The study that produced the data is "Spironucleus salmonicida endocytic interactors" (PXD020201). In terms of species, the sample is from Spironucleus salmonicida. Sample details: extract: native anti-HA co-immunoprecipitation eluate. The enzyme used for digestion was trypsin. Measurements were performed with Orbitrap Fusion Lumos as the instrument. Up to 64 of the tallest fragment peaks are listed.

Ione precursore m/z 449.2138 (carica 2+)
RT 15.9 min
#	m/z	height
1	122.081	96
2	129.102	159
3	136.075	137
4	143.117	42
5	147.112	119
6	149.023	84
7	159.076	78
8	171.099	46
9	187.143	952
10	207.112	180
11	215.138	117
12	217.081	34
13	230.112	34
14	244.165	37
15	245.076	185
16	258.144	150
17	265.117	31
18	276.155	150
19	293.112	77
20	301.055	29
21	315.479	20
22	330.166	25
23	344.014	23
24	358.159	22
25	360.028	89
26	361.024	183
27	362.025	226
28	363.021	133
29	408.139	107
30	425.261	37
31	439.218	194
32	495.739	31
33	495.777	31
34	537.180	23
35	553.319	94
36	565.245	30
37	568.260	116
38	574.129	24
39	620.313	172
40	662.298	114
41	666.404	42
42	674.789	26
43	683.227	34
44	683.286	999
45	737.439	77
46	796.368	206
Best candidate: TLDEYEK
Reliability: 0.99
Modified residues: none | Formula: C39H60N8O16 | Matched intensity: 65% | Protein: Elongation factor 1-alpha (SS50377_16931, V6LHU9) | Measured neutral mass: 896.413 Da
Ions assigned: y1 +K = 147.112, y2 +E = 276.155, y3 +Y = 439.218, y4 +E = 568.260, y5 +D = 683.286, y6 +L = 796.368, b2 +TL = 215.138, b3 +D = 330.166, y1-H2O = 129.102, y2-H2O = 258.144, a2 = 187.143, int. DE-CO = 217.081, int. DE = 245.076, int. EY-CO = 265.117, int. EY = 293.112, int. LDE = 358.159, int. DEY = 408.139, int. DEYE = 537.180, Imm-Y = 136.075